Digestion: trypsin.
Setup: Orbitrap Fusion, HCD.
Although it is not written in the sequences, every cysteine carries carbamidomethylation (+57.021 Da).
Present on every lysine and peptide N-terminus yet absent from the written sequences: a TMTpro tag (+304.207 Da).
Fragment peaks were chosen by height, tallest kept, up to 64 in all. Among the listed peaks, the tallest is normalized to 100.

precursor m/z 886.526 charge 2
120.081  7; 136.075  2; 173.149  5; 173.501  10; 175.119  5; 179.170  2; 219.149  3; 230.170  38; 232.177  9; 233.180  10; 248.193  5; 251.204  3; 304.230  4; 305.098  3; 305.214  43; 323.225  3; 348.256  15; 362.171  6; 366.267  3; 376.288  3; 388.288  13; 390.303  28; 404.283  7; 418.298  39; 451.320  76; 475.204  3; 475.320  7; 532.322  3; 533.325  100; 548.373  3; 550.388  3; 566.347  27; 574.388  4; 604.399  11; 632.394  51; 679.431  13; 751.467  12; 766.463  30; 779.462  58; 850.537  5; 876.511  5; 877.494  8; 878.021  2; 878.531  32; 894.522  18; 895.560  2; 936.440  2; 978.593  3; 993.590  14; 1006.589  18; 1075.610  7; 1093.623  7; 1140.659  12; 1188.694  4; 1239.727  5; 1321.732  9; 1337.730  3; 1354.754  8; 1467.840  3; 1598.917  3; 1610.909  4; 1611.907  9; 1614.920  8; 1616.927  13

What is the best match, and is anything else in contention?
IDVFVQSLDK - 99%

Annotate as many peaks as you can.
imm(F) at 120.081 | tag ion at 305.214 | int. DVF at 362.171 | a1 at 390.303 | b1 at 418.298 | y1 at 451.320 | b2 at 533.325 | y2 at 566.347 | a3 at 604.399 | b3 at 632.394 | y3 at 679.431 | a4 at 751.467 | y4 at 766.463 | b4 at 779.462 | a5 at 850.537 | y5-H2O at 876.511 | y5-NH3 at 877.494 | parent-NH3^2 at 878.021 | b5 at 878.531 | y5 at 894.522 | a6 at 978.593 | y6 at 993.590 | b6 at 1006.589 | b7-H2O at 1075.610 | b7 at 1093.623 | y7 at 1140.659 | b8-H2O at 1188.694 | y8 at 1239.727 | b9 at 1321.732 | y9-NH3 at 1337.730 | y9 at 1354.754

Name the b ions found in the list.
b1, b2, b3, b4, b5, b6, b7 and b9.